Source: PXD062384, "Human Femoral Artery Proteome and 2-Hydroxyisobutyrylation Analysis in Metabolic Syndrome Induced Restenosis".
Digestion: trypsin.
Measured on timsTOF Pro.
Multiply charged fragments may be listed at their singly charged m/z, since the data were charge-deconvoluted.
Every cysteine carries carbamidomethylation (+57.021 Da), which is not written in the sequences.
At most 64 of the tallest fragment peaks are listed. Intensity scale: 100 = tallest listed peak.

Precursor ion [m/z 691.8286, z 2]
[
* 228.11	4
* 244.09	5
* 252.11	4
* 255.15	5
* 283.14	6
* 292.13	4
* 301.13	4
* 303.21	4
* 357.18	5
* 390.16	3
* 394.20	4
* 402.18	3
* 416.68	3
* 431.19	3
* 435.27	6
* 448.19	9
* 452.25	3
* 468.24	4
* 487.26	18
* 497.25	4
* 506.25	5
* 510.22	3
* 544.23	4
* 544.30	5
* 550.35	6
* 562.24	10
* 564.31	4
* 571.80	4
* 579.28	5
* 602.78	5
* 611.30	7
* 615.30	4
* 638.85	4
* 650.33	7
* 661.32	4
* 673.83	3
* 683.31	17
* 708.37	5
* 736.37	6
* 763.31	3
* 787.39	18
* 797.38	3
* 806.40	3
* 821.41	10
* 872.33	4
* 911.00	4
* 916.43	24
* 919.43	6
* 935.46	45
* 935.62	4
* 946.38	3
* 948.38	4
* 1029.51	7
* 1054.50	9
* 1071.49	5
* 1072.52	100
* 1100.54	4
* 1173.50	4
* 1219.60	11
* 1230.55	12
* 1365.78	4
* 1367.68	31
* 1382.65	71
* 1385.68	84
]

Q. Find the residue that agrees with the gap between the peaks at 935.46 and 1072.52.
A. The difference is 137.06, which corresponds to histidine (H), residue mass 137.06.

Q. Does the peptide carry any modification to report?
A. Modifications to report: none.

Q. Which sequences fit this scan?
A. YFHNQEEFLR, very high

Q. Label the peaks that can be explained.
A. a2 at 283.14 | y3 at 435.27 | b3 at 448.19 | y7^2+ at 468.24 | b4-H2O at 544.23 | b4 at 562.24 | y4 at 564.31 | p-NH3^2+ at 683.31 | y6 at 821.41 | y7 at 935.46 | b7 at 948.38 | y8-H2O at 1054.50 | y8 at 1072.52 | y9 at 1219.60 | p at 1382.65

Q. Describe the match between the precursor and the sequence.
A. Error in ppm: +0.8 (calculated m/z 691.8280).